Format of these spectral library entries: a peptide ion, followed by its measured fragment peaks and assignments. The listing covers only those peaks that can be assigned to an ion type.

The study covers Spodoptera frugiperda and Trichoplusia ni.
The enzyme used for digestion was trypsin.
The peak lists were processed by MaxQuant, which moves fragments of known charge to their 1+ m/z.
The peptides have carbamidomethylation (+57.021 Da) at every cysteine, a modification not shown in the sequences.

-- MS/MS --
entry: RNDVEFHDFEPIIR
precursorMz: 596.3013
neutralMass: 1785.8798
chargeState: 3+
#MZ, I(rel), Ion
120.081, 8, immonium F
175.119, 9, y1
183.149, 1, int PI-CO
211.144, 3, int PI
253.095, 3, int HD
285.134, 2, int FH
386.179, 12, b3
481.315, 2, y4-NH3
485.247, 2, b4
498.341, 50, y4
580.760, 3, b9(2+)
586.299, 2, a5
587.304, 5, y9(2+)
590.297, 8, p-H2O(3+)
614.290, 41, b5
627.384, 9, y5
733.365, 18, a6
761.359, 53, b6
774.450, 45, y6
889.480, 70, y7
898.418, 15, b7
1013.444, 61, b8
1026.539, 17, y8
1289.557, 23, b10
1386.611, 5, b11
1786.886, 100, p
ID confidence: 0.99

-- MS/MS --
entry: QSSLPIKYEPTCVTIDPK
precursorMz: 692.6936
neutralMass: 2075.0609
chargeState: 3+
#MZ, I(rel), Ion
129.102, 26, y1-H2O
130.087, 3, y1-NH3
133.043, 4, immonium C(cam)
136.076, 11, immonium Y
147.113, 11, y1
183.112, 3, int SL-H2O
183.149, 12, int LP-CO
198.088, 4, b2-H2O
199.072, 3, b2-NH3
201.124, 4, int SL
211.143, 4, int LP
216.098, 8, b2
226.155, 11, y2-H2O
244.166, 100, y2
285.119, 5, b3-H2O
303.127, 3, b3
339.239, 11, int PIK
359.192, 3, y3
398.206, 12, b4-H2O
399.195, 4, b4-NH3
502.301, 2, int PIKY
573.322, 16, y5
608.340, 14, b6-H2O
631.344, 15, int PIKYE
672.397, 8, y6
832.435, 12, y7
900.497, 4, b8-NH3
908.450, 4, b16-NH3(2+)
933.481, 13, y8
1028.554, 3, b9-H2O
1029.531, 15, b9-NH3
1030.519, 50, y9
1159.572, 7, y10
1322.626, 9, y11
1660.860, 21, y14
ID confidence: 0.99